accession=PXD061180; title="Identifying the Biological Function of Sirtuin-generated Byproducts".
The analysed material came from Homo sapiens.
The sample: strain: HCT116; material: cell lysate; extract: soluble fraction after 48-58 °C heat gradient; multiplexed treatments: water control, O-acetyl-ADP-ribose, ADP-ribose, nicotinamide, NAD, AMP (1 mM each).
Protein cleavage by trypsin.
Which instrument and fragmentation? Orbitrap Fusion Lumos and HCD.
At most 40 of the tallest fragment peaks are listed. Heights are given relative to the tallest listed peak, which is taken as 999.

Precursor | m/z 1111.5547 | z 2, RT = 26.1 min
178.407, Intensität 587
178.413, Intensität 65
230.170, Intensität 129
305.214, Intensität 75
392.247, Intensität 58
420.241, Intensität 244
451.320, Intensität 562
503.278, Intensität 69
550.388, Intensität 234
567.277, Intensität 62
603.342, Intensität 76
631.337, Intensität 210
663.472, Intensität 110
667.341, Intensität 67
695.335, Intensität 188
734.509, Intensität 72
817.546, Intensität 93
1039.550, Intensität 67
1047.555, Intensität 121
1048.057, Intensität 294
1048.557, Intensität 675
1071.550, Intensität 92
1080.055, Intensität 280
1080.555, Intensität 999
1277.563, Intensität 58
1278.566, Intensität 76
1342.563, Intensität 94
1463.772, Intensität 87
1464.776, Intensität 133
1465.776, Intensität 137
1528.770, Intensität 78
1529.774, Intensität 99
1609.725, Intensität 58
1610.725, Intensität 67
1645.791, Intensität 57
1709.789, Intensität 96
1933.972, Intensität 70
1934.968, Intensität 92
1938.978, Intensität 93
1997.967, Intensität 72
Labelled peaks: 451.32 y1+, 420.24 b1+, 550.39 y2+, 631.34 b3-CH4SO+, 695.34 b3+, 1465.78 y11-CH4SO+ iso2, 1464.78 y11-CH4SO+ iso1, 663.47 y3+, 1463.77 y11-CH4SO+, 305.21 whole tag, 734.51 y4+, 503.28 b2-CH4SO+, 667.34 a3+, 567.28 b2+, 392.25 a1+
Ranked matches:
1. (+304.21)-DM(+15.99)QPSM(+15.99)ESDMALVK(+304.21) (favoured)
2. (+304.21)-DM(+15.99)QPSMESDM(+15.99)ALVK(+304.21) (outside chance)
Localization is not certain.
Protein: Microtubule-associated protein 4 (MAP4, P27816); Position in protein: 291-304